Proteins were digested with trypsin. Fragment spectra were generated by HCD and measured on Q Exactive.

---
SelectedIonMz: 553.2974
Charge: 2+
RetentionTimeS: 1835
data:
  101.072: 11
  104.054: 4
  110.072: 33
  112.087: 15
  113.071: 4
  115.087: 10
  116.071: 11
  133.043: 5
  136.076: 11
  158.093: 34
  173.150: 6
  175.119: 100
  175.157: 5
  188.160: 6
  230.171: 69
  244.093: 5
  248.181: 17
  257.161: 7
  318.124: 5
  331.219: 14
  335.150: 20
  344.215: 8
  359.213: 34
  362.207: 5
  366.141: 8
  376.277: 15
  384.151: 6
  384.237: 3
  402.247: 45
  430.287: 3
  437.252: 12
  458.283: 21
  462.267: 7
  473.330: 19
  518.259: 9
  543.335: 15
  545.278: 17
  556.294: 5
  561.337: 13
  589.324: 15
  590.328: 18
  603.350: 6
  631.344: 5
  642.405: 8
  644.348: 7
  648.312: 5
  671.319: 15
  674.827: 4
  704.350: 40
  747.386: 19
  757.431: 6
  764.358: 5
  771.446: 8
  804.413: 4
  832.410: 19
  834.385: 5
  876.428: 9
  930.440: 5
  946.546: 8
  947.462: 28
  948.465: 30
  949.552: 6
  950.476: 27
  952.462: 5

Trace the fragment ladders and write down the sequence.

Since the precursor at m/z 553.2974 has charge 2+, its neutral mass is 1104.580 Da.

Beginning at water plus a proton (19.018), read the y ions from the C-terminus:
y1 175.119: +156.101 = R
y3 402.247: +227.128 = a gap that fits A + R, or L/I + N, or Q + V (order open)
y5 648.312: +246.065 = a gap that fits D + M (order open)
y6 747.386: +99.074 = V
Going from the last y ion to the whole peptide (MH+): 358.20 = E with the terminal +229.16

From the N-terminus, the b series, with one proton (1.007) as its origin:
b1 359.213: +358.206 = E with the terminal +229.16
b2 458.283: +99.070 = V
b3 589.324: +131.041 = M
b4 704.350: +115.026 = D
b5 832.410: +128.060 = Q
Mass difference, last b ion to MH+ minus H2O: 255.17 = a gap that fits R + V (order open)

The complement of y 175.119 lies 99.07 from b 832.410: V

Matched to [TMT6plex]-EVMDQVR, 1104.580 Da calc.

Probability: 99%
Annotated peaks: {"101.07": "imm(Q)", "104.05": "imm(M)", "112.09": "imm(R-NH3)", "158.09": "y1-NH3", "175.12": "y1", "230.17": "tag ion", "257.16": "y2-NH3", "331.22": "a1", "359.21": "b1", "384.24": "y3-H2O", "402.25": "y3", "430.29": "a2", "458.28": "b2", "589.32": "b3", "648.31": "y5", "704.35": "b4", "747.39": "y6", "804.41": "a5", "832.41": "b5"}